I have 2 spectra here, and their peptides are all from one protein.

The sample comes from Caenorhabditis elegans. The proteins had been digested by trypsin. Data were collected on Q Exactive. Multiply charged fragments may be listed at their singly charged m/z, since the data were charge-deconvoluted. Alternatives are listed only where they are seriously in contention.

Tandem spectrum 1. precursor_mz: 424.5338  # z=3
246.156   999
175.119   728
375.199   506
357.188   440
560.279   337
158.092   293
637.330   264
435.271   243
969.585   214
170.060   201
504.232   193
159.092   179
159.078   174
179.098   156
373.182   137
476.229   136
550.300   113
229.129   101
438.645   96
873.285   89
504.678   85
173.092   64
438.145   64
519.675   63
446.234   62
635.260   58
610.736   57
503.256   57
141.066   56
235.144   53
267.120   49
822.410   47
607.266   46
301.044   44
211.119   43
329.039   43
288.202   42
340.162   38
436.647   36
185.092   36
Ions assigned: y1+ at 175.119, y2+ at 288.202, y3+ at 435.271, y4+ at 550.300, y5+ at 637.330, b3+ at 373.182, b5+ at 635.260, y1-NH3+ at 158.092, a5+ at 607.266
Peptide call: SREMMSDFIR (99%)

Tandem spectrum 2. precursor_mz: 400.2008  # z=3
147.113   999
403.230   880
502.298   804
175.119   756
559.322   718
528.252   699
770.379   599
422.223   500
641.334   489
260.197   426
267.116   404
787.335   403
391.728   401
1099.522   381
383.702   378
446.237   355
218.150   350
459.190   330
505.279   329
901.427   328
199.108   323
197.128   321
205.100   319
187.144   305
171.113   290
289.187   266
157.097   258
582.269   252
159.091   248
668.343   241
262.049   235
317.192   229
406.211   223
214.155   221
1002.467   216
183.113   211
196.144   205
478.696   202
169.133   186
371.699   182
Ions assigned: y1+ at 175.119, y4+ at 528.252, y5+ at 641.334, y6+ at 770.379, y7+ at 901.427, y8+ at 1002.467, y9+ at 1099.522, b2+ at 197.128, a2+ at 169.133, PTME internal at 459.190
Peptide call: VPTMEIESHR (99%)

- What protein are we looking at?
  Dynein heavy chain, cytoplasmic (dhc-1, Q19020).